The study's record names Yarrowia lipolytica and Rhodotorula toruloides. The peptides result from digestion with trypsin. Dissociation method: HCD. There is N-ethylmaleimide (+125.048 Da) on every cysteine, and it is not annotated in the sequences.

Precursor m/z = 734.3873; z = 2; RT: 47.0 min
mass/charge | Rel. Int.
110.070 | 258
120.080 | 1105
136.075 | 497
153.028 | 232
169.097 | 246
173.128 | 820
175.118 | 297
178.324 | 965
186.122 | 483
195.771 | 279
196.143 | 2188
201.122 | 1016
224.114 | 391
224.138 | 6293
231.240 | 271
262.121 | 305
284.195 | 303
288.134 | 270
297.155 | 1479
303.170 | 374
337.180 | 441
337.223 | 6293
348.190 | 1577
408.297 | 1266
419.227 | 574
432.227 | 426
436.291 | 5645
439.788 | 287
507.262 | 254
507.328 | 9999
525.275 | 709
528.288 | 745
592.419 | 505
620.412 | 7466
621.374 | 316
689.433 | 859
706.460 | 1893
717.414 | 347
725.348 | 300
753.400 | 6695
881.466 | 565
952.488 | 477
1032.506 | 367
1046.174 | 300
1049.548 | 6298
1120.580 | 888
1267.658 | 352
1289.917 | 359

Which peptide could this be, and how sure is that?
SLFAPAQPGAPAGQR (almost certain, 99%)

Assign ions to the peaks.
753.400 is y8 | 1049.548 is y11 | 348.190 is b3 | 297.155 is int PAQ | 120.080 is immonium F | 201.122 is b2 | 1120.580 is y12 | 173.128 is a2 | 528.288 is y5 | 525.275 is y11^2 | 419.227 is b4 | 881.466 is y9 | 952.488 is y10 | 1032.506 is y11-17 | 1267.658 is y13 | 175.118 is y1